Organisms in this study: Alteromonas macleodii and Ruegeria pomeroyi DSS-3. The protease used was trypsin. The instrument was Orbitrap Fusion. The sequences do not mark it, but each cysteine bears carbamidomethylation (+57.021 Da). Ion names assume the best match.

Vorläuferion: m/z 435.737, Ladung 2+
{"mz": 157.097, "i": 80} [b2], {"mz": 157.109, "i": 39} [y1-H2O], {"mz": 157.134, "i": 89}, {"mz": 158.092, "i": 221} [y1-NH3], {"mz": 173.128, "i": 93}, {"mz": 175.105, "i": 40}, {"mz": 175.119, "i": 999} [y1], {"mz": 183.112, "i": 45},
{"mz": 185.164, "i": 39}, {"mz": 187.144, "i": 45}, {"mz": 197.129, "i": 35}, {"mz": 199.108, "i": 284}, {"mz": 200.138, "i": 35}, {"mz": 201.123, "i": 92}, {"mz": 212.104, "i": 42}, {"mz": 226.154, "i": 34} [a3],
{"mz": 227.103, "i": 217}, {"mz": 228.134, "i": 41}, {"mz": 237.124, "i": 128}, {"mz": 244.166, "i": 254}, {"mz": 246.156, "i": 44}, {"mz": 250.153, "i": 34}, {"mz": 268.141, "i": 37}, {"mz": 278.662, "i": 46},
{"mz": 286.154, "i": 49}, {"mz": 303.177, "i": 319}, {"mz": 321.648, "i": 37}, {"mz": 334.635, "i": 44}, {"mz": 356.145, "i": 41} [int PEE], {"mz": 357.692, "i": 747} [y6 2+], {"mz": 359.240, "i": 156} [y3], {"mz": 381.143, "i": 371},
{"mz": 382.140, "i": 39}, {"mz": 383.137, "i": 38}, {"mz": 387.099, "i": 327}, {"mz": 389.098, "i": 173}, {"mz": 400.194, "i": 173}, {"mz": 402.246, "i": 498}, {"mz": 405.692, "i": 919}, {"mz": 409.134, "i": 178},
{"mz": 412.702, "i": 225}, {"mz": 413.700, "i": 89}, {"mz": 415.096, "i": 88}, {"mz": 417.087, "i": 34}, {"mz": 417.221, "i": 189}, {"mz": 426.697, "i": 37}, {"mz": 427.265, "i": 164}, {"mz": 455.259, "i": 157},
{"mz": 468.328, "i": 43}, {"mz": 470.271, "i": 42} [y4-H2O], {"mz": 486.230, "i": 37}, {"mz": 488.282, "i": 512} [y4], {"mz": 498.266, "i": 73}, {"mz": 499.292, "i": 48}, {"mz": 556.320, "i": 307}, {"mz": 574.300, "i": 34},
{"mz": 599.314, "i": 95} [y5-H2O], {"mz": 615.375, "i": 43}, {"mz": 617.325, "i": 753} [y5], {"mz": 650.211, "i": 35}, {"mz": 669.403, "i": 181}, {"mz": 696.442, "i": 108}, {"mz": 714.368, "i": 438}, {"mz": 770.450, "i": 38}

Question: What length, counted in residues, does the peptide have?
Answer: 8 residues.

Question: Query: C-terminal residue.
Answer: It is arginine (R).

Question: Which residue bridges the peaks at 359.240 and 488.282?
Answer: The residue matching the gap of 129.042 is glutamate (E), residue mass 129.043.

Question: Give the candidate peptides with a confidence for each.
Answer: GVPEEAIR
ID confidence: 0.99

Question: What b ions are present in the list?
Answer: b2.

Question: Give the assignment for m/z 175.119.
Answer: Peak at m/z 175.119, assigned y1: the last residue (R), charge 1+.